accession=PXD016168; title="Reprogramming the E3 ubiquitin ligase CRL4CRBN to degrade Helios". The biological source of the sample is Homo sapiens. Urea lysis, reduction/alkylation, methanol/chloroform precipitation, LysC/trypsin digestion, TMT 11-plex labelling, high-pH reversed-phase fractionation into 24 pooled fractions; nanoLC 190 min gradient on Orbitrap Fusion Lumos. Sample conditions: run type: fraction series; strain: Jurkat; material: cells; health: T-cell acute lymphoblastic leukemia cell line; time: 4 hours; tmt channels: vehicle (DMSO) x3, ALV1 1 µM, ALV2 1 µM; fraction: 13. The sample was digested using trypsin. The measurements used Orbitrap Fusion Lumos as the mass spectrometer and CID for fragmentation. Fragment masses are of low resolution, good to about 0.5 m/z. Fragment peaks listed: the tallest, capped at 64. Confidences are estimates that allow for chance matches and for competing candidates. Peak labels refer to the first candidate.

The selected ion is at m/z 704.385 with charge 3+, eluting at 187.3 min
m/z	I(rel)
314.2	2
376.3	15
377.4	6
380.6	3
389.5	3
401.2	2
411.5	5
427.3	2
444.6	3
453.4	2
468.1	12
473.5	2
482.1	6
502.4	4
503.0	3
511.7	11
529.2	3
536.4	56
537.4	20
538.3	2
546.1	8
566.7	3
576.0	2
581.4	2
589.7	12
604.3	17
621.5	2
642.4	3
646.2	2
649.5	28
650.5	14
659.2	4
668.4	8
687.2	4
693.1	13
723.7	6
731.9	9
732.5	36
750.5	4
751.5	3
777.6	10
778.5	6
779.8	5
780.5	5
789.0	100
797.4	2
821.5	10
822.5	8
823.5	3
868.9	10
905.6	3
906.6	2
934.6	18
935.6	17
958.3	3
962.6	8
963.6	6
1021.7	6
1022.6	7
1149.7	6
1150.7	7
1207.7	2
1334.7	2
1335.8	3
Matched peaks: y1 (376.3) | y4 2+ (389.5) | y5 2+ (453.4) | b6 2+ (468.1) | b7-H2O 2+ (502.4) | b7 2+ (511.7) | y2 (536.4) | y2 iso1 (537.4) | y8 2+ (589.7) | b9 2+ (604.3) | b3 (621.5) | y9 2+ (646.2) | y3 (649.5) | y3 iso1 (650.5) | b11 2+ (731.9) | b4 (750.5) | y4 (777.6) | y4 iso1 (778.5) | b5 (821.5) | b13 2+ (868.9) | y5 (905.6) | b6 (934.6) | y6 (962.6) | y6 iso1 (963.6) | b7 (1021.7) | b8 (1149.7) | b10 (1334.7)
Peptide candidates:
* [+229.1629]-FPFEALSQGQQLC[+57.0215]K[+229.1629] (prob. 99%)
Calculated mass: 2110.1287 Da
Bond coverage: 11 of 13
Protein match: Protein FAM76A (FAM76A, Q8TAV0)
Protein positions: 14-27
Residues the ladder does not order: F1-F3